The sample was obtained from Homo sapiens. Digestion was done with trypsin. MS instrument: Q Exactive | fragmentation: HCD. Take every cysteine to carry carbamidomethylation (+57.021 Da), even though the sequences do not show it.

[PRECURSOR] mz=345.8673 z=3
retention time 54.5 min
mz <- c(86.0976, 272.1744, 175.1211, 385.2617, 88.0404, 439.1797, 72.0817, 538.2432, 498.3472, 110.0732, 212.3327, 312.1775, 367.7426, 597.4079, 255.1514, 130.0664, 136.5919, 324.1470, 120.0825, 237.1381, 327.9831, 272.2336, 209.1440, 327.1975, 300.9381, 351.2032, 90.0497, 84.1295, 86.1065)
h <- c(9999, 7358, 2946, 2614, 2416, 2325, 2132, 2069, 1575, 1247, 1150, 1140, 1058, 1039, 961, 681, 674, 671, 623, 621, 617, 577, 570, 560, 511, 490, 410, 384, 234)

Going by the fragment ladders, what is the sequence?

Precursor neutral mass is 1034.580 Da (m/z 345.8673, charge state 3+).

y ladder (C-terminus first), start = water + proton (19.018):
y1 175.1211: +156.1033 = R
y2 272.1744: +97.0533 = P
y3 385.2617: +113.0873 = L/I
y4 498.3472: +113.0855 = L/I
y5 597.4079: +99.0607 = V
From the end of the y ladder to the whole peptide (MH+): 438.18 = unidentified residues

b series, read from the N-terminus, starting from a proton (1.007):
b? 439.1797: +438.1724 = unidentified residues
b? 538.2432: +99.0635 = V

That gives (438.1724 Da)VLLPR; these steps do not settle the rest. Each L may be isoleucine.

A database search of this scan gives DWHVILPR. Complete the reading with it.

DWH weighs 438.165, for the gap of 438.1724.
Peptide mass: 1034.566 Da (calculated).

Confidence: 99%
Matched peaks: 72.0817 is Imm-V, 86.0976 is Imm-L/I, 88.0404 is a1, 110.0732 is Imm-H, 136.5919 is y2++, 175.1211 is y1, 209.1440 is internal-HV-CO, 237.1381 is internal-HV, 255.1514 is y2-NH3, 272.1744 is y2, 367.7426 is y6++, 385.2617 is y3, 439.1797 is b3, 498.3472 is y4, 538.2432 is b4, 597.4079 is y5